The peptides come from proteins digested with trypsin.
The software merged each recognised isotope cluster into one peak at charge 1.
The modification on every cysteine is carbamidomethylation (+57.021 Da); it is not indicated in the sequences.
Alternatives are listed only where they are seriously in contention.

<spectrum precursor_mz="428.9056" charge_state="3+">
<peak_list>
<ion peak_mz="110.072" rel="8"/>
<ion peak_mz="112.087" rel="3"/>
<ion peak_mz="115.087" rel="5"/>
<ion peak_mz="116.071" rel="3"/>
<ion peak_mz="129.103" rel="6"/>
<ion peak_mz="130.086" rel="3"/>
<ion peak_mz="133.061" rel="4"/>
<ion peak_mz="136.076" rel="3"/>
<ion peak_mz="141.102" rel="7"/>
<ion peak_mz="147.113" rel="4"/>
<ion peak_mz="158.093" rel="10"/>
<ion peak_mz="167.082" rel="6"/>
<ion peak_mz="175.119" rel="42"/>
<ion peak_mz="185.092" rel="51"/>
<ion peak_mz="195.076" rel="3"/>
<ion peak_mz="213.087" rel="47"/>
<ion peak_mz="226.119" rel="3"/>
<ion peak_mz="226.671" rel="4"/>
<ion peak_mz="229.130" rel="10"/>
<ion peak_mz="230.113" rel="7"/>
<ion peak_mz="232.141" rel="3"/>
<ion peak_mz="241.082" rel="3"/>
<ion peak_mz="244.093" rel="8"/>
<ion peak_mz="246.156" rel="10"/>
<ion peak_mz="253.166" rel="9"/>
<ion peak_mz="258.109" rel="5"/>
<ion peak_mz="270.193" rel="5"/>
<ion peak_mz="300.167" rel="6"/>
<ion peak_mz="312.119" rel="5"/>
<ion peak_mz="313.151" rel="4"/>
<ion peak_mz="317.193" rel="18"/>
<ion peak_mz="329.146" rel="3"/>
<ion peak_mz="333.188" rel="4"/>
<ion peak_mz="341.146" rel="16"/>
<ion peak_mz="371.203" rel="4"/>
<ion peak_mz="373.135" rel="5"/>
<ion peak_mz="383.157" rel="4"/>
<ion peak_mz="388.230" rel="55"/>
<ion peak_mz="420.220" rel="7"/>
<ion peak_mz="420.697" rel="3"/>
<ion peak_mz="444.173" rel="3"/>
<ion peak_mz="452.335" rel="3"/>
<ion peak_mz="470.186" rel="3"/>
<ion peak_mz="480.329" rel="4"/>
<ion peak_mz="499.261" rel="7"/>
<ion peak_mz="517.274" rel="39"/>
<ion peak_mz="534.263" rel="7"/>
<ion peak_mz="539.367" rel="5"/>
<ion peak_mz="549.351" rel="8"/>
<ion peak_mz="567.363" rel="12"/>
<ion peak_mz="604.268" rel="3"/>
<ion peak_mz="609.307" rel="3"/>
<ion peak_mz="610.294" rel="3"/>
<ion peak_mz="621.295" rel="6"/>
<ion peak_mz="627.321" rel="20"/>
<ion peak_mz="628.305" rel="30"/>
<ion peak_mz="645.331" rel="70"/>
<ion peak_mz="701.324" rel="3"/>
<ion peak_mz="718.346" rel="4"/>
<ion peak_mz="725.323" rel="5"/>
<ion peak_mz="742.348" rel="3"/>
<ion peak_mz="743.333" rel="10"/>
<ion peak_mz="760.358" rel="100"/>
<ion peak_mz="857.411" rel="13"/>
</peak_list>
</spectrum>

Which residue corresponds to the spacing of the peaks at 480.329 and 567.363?
Gap: 87.034 | Match: serine (S) | Residue mass: 87.032

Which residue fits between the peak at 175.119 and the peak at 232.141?
Measured gap 57.022 versus residue mass 57.021: a match to glycine (G).

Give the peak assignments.
  175.119 y1
  232.141 y2
  333.188 y3
  420.220 y4
  534.263 y5
  621.295 y6
  718.346 y7
  270.193 b2
  480.329 b4
  567.363 b5
  158.093 y1-17
  604.268 y6-17
  701.324 y7-17
  499.261 y10-18^2
  253.166 b2-17
  549.351 b5-18
  452.335 a4
  539.367 a5
  112.087 imm R-17

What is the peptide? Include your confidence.
IRPLSPSNSTGR
Conf.: almost certain

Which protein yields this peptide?
Membrane-associated guanylate kinase, WW and PDZ domain-containing protein 1 isoform X1 (LOC118280745, A0A9R0DXE9, Spodoptera frugiperda), residues 722 to 733.

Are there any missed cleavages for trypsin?
Missed cleavages: none.

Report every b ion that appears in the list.
b2, b4 and b5.

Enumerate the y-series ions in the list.
y1, y2, y3, y4, y5, y6 and y7.